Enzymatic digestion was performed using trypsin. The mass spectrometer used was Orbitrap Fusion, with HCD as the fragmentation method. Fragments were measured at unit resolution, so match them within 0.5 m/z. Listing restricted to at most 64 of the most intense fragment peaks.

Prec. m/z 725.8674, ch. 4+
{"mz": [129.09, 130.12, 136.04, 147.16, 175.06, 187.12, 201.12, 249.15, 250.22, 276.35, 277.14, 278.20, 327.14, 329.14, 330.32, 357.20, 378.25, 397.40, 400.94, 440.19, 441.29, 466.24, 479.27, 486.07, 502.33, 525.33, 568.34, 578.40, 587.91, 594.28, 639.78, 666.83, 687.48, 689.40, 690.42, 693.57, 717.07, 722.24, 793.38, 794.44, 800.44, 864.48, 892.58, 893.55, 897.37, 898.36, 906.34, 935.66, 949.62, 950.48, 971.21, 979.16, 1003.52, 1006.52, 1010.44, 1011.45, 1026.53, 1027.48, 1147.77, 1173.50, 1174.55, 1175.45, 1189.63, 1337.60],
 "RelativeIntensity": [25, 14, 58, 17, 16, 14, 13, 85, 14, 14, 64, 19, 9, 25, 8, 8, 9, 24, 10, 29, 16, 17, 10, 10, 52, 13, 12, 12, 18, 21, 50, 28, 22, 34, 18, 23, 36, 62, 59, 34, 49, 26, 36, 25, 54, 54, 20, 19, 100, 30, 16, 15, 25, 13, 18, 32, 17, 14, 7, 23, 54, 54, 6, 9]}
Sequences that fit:
#1 [Acetyl]-NAAFKLLPEHDVAYDGNPLAQQHGPR	60%
#2 NAAFK[Acetyl]LLPEHDVAYDGNPLAQQHGPR	15%
Localization is not certain.
Annotation (best match):
* 175.06 = y1
* 329.14 = y3
* 466.24 = y4
* 594.28 = y5
* 722.24 = y6
* 793.38 = y7
* 397.40 = y7(2+)
* 906.34 = y8
* 1003.52 = y9
* 502.33 = y9(2+)
* 1174.55 = y11
* 587.91 = y11(2+)
* 1337.60 = y24(2+)
* 687.48 = b6
* 800.44 = b7
* 400.94 = b7(2+)
* 897.37 = b8
* 1026.53 = b9
* 639.78 = b11(2+)
* 689.40 = b12(2+)
* 892.58 = b16(2+)
* 949.62 = b17(2+)
* 129.09 = a1
* 136.04 = immonium Y
* 794.44 = y7 13C
* 1027.48 = b9 13C